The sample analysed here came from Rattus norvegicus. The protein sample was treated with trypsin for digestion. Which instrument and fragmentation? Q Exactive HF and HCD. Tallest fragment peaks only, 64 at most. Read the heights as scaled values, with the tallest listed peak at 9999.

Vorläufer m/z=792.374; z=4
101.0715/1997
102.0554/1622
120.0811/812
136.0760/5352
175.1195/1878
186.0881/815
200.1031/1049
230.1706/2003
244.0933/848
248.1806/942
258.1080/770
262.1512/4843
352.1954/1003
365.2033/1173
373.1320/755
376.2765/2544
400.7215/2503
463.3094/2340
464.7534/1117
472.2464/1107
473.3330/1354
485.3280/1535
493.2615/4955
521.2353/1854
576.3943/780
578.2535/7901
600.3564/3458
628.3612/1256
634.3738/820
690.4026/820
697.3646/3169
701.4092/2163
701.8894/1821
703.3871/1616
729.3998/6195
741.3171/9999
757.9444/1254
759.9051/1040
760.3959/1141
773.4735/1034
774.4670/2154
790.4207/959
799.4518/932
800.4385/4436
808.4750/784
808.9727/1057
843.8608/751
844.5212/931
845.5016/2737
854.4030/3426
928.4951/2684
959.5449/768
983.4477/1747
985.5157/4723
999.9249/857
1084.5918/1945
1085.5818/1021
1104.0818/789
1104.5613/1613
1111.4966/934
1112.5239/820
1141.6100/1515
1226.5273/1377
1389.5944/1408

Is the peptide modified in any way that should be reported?
Yes, report a TMT 6/10/11-plex tag on the N-terminus.

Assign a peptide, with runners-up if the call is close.
(+229.16)-AALDEAQGVGLDSTGYYDQEIYGGSDSR
Est. probability: 0.99

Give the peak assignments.
y1 = 175.1195 | y2 = 262.1512 | y5 = 521.2353 | y6 = 578.2535 | y7 = 741.3171 | y8 = 854.4030 | y9 = 983.4477 | y10 = 1111.4966 | y11 = 1226.5273 | y12 = 1389.5944 | b3 = 485.3280 | b4 = 600.3564 | b5 = 729.3998 | b6 = 800.4385 | b7 = 928.4951 | b8 = 985.5157 | b9 = 1084.5918 | b10 = 1141.6100 | a5 = 701.4092 | int(QG) = 186.0881 | int(AQ) = 200.1031 | int(DQ) = 244.0933 | int(QE) = 258.1080 | imm(Q) = 101.0715 | imm(E) = 102.0554 | imm(Y) = 136.0760 | intact tag = 230.1706

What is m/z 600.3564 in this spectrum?
m/z 600.3564 corresponds to b4, i.e. the first 4 residues (AALD), charge 1+.